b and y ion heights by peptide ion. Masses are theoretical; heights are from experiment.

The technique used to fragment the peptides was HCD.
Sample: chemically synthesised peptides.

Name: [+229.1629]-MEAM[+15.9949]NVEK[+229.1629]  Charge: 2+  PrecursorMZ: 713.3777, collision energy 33
mz 361.211 intensity 0.710 (b1)
mz 376.276 intensity 1.000 (y1)
mz 490.253 intensity 0.930 (b2)
mz 505.318 intensity 0.730 (y2)
mz 561.290 intensity 0.550 (b3)
mz 604.387 intensity 0.250 (y3)
mz 708.326 intensity 0.140 (b4)
mz 718.430 intensity 0.470 (y4)
mz 822.369 intensity 0.120 (b5)
mz 865.465 intensity 0.110 (y5)
mz 921.437 intensity 0.150 (b6)
mz 936.502 intensity 0.160 (y6)
mz 1050.480 intensity 0.180 (b7)
mz 1065.545 intensity 0.190 (y7)

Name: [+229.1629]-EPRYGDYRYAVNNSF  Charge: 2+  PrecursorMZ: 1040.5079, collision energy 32
mz 253.118 intensity 0.015 (y2)
mz 359.213 intensity 0.242 (b1)
mz 481.204 intensity 0.030 (y4)
mz 612.367 intensity 0.045 (b3)
mz 633.825 intensity 0.045 (b8^2)
mz 750.875 intensity 0.030 (b10^2)
mz 800.409 intensity 0.045 (b11^2)
mz 857.431 intensity 0.045 (b12^2)
mz 861.405 intensity 0.788 (y14^2)
mz 914.452 intensity 0.045 (b13^2)
mz 947.478 intensity 1.000 (b6)
mz 957.968 intensity 0.030 (b14^2)
mz 970.474 intensity 0.030 (y8)
mz 1133.537 intensity 0.879 (y9)
mz 1468.649 intensity 0.045 (y12)

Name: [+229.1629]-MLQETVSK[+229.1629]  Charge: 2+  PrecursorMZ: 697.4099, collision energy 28
mz 361.211 intensity 1.000 (b1)
mz 376.276 intensity 0.460 (y1)
mz 463.308 intensity 0.720 (y2)
mz 474.295 intensity 0.540 (b2)
mz 562.376 intensity 0.290 (y3)
mz 602.353 intensity 0.410 (b3)
mz 663.424 intensity 0.460 (y4)
mz 731.396 intensity 0.460 (b4)
mz 792.466 intensity 0.360 (y5)
mz 832.444 intensity 0.400 (b5)
mz 920.525 intensity 0.400 (y6)
mz 931.512 intensity 0.260 (b6)
mz 1018.544 intensity 0.140 (b7)
mz 1033.609 intensity 0.350 (y7)

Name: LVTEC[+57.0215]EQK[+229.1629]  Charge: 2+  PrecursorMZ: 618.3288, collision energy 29
mz 213.160 intensity 0.500 (b2)
mz 314.207 intensity 0.200 (b3)
mz 376.276 intensity 0.670 (y1)
mz 397.207 intensity 0.680 (y4^2)
mz 443.250 intensity 0.060 (b4)
mz 504.334 intensity 0.640 (y2)
mz 512.253 intensity 0.700 (y6^2)
mz 561.787 intensity 0.050 (y7^2)
mz 633.377 intensity 0.620 (y3)
mz 793.408 intensity 1.000 (y4)
mz 922.450 intensity 0.390 (y5)
mz 1023.498 intensity 0.820 (y6)

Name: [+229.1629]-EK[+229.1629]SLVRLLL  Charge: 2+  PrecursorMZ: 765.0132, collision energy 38
mz 245.186 intensity 0.075 (y2)
mz 359.213 intensity 0.150 (b1)
mz 458.797 intensity 0.200 (b4^2)
mz 508.331 intensity 0.250 (b5^2)
mz 514.371 intensity 0.100 (y4)
mz 585.910 intensity 0.400 (y8^2)
mz 586.382 intensity 1.000 (b6^2)
mz 613.440 intensity 0.100 (y5)
mz 642.924 intensity 0.375 (b7^2)
mz 699.466 intensity 0.550 (b8^2)
mz 716.471 intensity 0.075 (b2)
mz 726.524 intensity 0.075 (y6)
mz 803.503 intensity 0.075 (b3)
mz 813.556 intensity 0.125 (y7)
mz 916.587 intensity 0.075 (b4)
mz 1015.655 intensity 0.125 (b5)
mz 1170.814 intensity 0.150 (y8)

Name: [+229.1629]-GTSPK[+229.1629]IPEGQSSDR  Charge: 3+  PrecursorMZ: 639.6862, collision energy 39
mz 175.119 intensity 1.000 (y1)
mz 287.192 intensity 0.090 (b1)
mz 290.146 intensity 0.040 (y2)
mz 377.178 intensity 0.030 (y3)
mz 388.239 intensity 0.120 (b2)
mz 438.196 intensity 0.060 (y8^2)
mz 464.210 intensity 0.050 (y4)
mz 465.295 intensity 0.870 (b5^2)
mz 475.271 intensity 0.200 (b3)
mz 521.837 intensity 0.900 (b6^2)
mz 570.363 intensity 0.010 (b7^2)
mz 592.269 intensity 0.020 (y5)
mz 634.884 intensity 0.270 (b8^2)
mz 649.290 intensity 0.310 (y6)
mz 663.395 intensity 0.100 (b9^2)
mz 721.894 intensity 0.160 (y11^2)
mz 727.424 intensity 0.110 (b10^2)
mz 765.410 intensity 0.060 (y12^2)
mz 770.940 intensity 0.050 (b11^2)
mz 778.333 intensity 0.040 (y7)
mz 814.456 intensity 0.020 (b12^2)
mz 815.934 intensity 0.030 (y13^2)
mz 871.970 intensity 0.330 (b13^2)
mz 875.385 intensity 0.490 (y8)
mz 929.582 intensity 0.030 (b5)
mz 988.469 intensity 0.050 (y9)
mz 1042.666 intensity 0.020 (b6)

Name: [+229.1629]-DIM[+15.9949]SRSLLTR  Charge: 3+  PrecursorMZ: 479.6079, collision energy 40
mz 175.119 intensity 0.370 (y1)
mz 276.167 intensity 0.090 (y2)
mz 345.197 intensity 0.340 (b1)
mz 373.238 intensity 0.130 (y6^2)
mz 389.251 intensity 0.170 (y3)
mz 416.754 intensity 0.080 (y7^2)
mz 424.729 intensity 0.020 (b5^2)
mz 458.281 intensity 1.000 (b2)
mz 468.245 intensity 0.020 (b6^2)
mz 502.335 intensity 0.140 (y4)
mz 524.787 intensity 0.040 (b7^2)
mz 546.813 intensity 0.020 (y9^2)
mz 581.329 intensity 0.030 (b8^2)
mz 589.367 intensity 0.280 (y5)
mz 605.317 intensity 0.030 (b3)

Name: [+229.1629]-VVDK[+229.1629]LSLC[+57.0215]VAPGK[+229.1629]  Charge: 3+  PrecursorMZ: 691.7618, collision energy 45
mz 265.679 intensity 0.050 (y3^2)
mz 329.239 intensity 0.390 (b1)
mz 376.276 intensity 0.290 (y1)
mz 428.307 intensity 0.160 (b2)
mz 433.297 intensity 0.250 (y2)
mz 450.800 intensity 0.170 (b4^2)
mz 507.342 intensity 0.130 (b5^2)
mz 530.350 intensity 1.000 (y3)
mz 543.334 intensity 0.580 (b3)
mz 550.858 intensity 0.310 (b6^2)
mz 601.387 intensity 0.330 (y4)
mz 607.400 intensity 0.100 (b7^2)
mz 687.415 intensity 0.160 (b8^2)
mz 700.456 intensity 0.060 (y5)
mz 736.949 intensity 0.020 (b9^2)
mz 765.976 intensity 0.020 (y10^2)
mz 772.468 intensity 0.050 (b10^2)
mz 860.486 intensity 0.050 (y6)
mz 900.592 intensity 0.070 (b4)
mz 973.570 intensity 0.020 (y7)
mz 1013.676 intensity 0.040 (b5)
mz 1060.602 intensity 0.020 (y8)
mz 1100.708 intensity 0.040 (b6)
mz 1173.686 intensity 0.010 (y9)
mz 1213.792 intensity 0.020 (b7)
mz 1373.823 intensity 0.020 (b8)

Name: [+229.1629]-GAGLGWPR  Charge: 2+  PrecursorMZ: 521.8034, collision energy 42
mz 175.119 intensity 0.260 (y1)
mz 272.172 intensity 0.280 (y2)
mz 287.192 intensity 0.110 (b1)
mz 358.229 intensity 0.110 (b2)
mz 415.250 intensity 0.320 (b3)
mz 458.251 intensity 0.050 (y3)
mz 515.273 intensity 0.070 (y4)
mz 528.334 intensity 0.340 (b4)
mz 585.356 intensity 1.000 (b5)
mz 628.357 intensity 0.030 (y5)
mz 685.378 intensity 0.070 (y6)
mz 756.415 intensity 0.040 (y7)
mz 771.435 intensity 0.130 (b6)

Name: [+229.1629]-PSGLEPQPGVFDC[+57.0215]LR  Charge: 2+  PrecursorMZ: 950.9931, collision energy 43
mz 175.119 intensity 0.570 (y1)
mz 288.203 intensity 0.100 (y2)
mz 414.255 intensity 0.240 (b2)
mz 448.234 intensity 1.000 (y3)
mz 471.276 intensity 0.520 (b3)
mz 563.261 intensity 0.090 (y4)
mz 584.361 intensity 0.460 (b4)
mz 710.329 intensity 0.070 (y5)
mz 713.403 intensity 0.640 (b5)
mz 809.397 intensity 0.020 (y6)
mz 810.456 intensity 0.080 (b6)
mz 866.419 intensity 0.040 (y7)
mz 938.514 intensity 0.200 (b7)
mz 963.472 intensity 0.220 (y8)
mz 1092.589 intensity 0.030 (b9)
mz 1188.583 intensity 0.290 (y10)
mz 1726.867 intensity 0.030 (b14)

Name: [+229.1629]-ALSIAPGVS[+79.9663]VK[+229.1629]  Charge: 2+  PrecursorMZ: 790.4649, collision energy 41
mz 301.207 intensity 0.710 (b1)
mz 376.276 intensity 0.760 (y1)
mz 414.291 intensity 0.380 (b2)
mz 475.344 intensity 0.180 (y2)
mz 501.323 intensity 1.000 (b3)
mz 614.407 intensity 0.560 (b4)
mz 685.445 intensity 0.660 (b5)
mz 839.519 intensity 0.070 (b7)
mz 938.587 intensity 0.030 (b8)

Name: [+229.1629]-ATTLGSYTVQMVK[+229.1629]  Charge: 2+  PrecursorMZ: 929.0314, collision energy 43
mz 301.207 intensity 0.890 (b1)
mz 376.276 intensity 1.000 (y1)
mz 402.255 intensity 0.690 (b2)
mz 475.344 intensity 0.330 (y2)
mz 503.303 intensity 0.840 (b3)
mz 606.385 intensity 0.340 (y3)
mz 616.387 intensity 0.430 (b4)
mz 673.408 intensity 0.460 (b5)
mz 734.443 intensity 0.240 (y4)
mz 760.440 intensity 0.520 (b6)
mz 833.512 intensity 0.130 (y5)
mz 923.504 intensity 0.250 (b7)
mz 934.559 intensity 0.070 (y6)
mz 1024.551 intensity 0.320 (b8)
mz 1097.623 intensity 0.040 (y7)
mz 1123.620 intensity 0.080 (b9)
mz 1184.655 intensity 0.030 (y8)
mz 1241.676 intensity 0.030 (y9)
mz 1251.678 intensity 0.130 (b10)
mz 1354.760 intensity 0.020 (y10)
mz 1382.719 intensity 0.040 (b11)

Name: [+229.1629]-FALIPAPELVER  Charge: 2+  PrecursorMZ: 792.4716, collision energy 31
mz 175.119 intensity 0.180 (y1)
mz 377.239 intensity 0.160 (b1)
mz 403.230 intensity 0.010 (y3)
mz 448.276 intensity 0.210 (b2)
mz 516.314 intensity 0.100 (y4)
mz 561.360 intensity 0.520 (b3)
mz 674.444 intensity 0.780 (b4)
mz 742.409 intensity 0.040 (y6)
mz 813.446 intensity 0.020 (y7)
mz 842.534 intensity 0.110 (b6)
mz 910.499 intensity 1.000 (y8)
mz 1023.583 intensity 0.200 (y9)
mz 1068.629 intensity 0.070 (b8)
mz 1136.667 intensity 0.150 (y10)
mz 1181.713 intensity 0.020 (b9)
mz 1207.704 intensity 0.170 (y11)
mz 1409.824 intensity 0.060 (b11)